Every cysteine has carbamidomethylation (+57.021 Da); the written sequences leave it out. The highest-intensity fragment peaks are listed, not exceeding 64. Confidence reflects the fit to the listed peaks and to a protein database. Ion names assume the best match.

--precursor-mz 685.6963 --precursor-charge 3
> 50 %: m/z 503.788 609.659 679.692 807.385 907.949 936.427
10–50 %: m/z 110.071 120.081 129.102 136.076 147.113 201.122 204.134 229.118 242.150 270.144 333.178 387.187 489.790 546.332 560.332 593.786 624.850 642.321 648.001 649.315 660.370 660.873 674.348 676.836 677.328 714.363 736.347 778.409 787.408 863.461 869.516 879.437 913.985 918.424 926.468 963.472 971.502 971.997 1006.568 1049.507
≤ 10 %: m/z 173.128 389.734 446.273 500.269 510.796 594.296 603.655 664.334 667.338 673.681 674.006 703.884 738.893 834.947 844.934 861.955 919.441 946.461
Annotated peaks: 147.11 y1+ +K; 204.13 y2+ +G; 333.18 y3+ +E; 649.32 y6+ +STQ; 736.35 y7+ +S; 807.39 y8+ +A; 936.43 y9+ +E; 1049.51 y10+ +L; 593.79 y11++ +H; 714.36 y13++ +LQ; 778.41 y14++ +K; 834.95 y15++ +L; 863.46 y16++ +G; 913.99 y17++ +T; 609.66 y17+++; 971.50 y18++ +D; 648.00 y18+++; 229.12 b2+ +LD; 387.19 b4+ +TG; 500.27 b5+ +L; 869.52 b8+ +KLQ; 1006.57 b9+ +H; 503.79 b9++; 560.33 b10++ +L; 624.85 b11++ +E; 660.37 b12++ +A; 703.88 b13++ +S; 861.96 b16++ +STQ; 926.47 b17++ +E; 129.10 y1-H2O+; 918.42 y9-H2O+; 738.89 b14-NH3++; 201.12 a2+; 679.69 p-H2O+++; 242.15 internal LQ; 110.07 H immonium; 660.87 b12++ M+1; 972.00 y18++ M+1
Shortlist:
1) LDTGLKLQHLEASSTQEGK | 0.99
PTMs: none
Chemical formula: C87H147N25O32
Calculated monoisotopic mass: 2054.0644 Da
Precursor mass error: +1.3 ppm
Explained intensity: 73%
Order not fixed by the main ion series: L7-Q8, S14-Q16

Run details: Sample conditions: run type: standard. The peptide ions were fragmented by HCD. These are synthetic peptides, not a digest.